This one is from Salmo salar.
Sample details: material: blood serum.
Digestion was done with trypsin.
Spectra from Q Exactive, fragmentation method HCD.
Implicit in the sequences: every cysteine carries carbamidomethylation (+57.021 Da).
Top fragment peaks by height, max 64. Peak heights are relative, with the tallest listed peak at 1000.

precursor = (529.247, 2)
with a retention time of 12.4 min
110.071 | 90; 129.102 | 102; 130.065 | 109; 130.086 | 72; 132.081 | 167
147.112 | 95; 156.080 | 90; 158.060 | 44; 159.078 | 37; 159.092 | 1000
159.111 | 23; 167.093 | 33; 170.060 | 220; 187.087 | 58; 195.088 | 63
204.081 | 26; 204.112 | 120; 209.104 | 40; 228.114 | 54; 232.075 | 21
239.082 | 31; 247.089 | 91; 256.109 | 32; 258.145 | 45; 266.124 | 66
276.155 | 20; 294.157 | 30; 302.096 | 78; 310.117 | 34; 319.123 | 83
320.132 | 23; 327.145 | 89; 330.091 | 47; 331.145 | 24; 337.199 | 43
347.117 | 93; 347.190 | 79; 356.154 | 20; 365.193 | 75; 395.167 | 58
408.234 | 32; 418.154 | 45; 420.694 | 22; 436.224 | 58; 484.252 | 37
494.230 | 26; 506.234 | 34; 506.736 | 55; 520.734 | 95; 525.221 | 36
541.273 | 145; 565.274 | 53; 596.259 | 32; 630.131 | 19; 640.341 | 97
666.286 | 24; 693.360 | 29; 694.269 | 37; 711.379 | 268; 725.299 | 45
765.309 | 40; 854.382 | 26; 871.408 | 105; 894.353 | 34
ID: WCAVGHAEK (99%)
Elemental formula: C46H68N14O13S; Calculated monoisotopic mass: 1056.4811 Da; Bond coverage: 8 of 8; Observed mass: 1056.479 Da; Order taken from the database: none
Marked peaks:
110.071 | 90 = imm. H; 129.102 | 102 = y_1-H2O+; 130.065 | 109 = ?; 130.086 | 72 = y_1-NH3+; 132.081 | 167 = ?
147.112 | 95 = y_1+; 156.080 | 90 = ?; 158.060 | 44 = ?; 159.078 | 37 = ?; 159.092 | 1000 = imm. W
159.111 | 23 = ?; 167.093 | 33 = GH-CO internal; 170.060 | 220 = ?; 187.087 | 58 = ?; 195.088 | 63 = GH internal
204.081 | 26 = CA-CO internal; 204.112 | 120 = ?; 209.104 | 40 = HA internal; 228.114 | 54 = ?; 232.075 | 21 = CA internal
239.082 | 31 = ?; 247.089 | 91 = ?; 256.109 | 32 = ?; 258.145 | 45 = y_2-H2O+; 266.124 | 66 = GHA internal
276.155 | 20 = y_2+; 294.157 | 30 = VGH internal; 302.096 | 78 = ?; 310.117 | 34 = ?; 319.123 | 83 = a_2+
320.132 | 23 = ?; 327.145 | 89 = ?; 330.091 | 47 = ?; 331.145 | 24 = CAV internal; 337.199 | 43 = ?
347.117 | 93 = b_2+; 347.190 | 79 = y_3+; 356.154 | 20 = b_6++; 365.193 | 75 = AVGH internal; 395.167 | 58 = GHAE internal
408.234 | 32 = ?; 418.154 | 45 = b_3+; 420.694 | 22 = ?; 436.224 | 58 = ?; 484.252 | 37 = y_4+
494.230 | 26 = ?; 506.234 | 34 = ?; 506.736 | 55 = ?; 520.734 | 95 = precursor-NH3++; 525.221 | 36 = ?
541.273 | 145 = y_5+; 565.274 | 53 = ?; 596.259 | 32 = ?; 630.131 | 19 = ?; 640.341 | 97 = y_6+
666.286 | 24 = ?; 693.360 | 29 = y_7-H2O+; 694.269 | 37 = ?; 711.379 | 268 = y_7+; 725.299 | 45 = ?
765.309 | 40 = ?; 854.382 | 26 = y_8-NH3+; 871.408 | 105 = y_8+; 894.353 | 34 = ?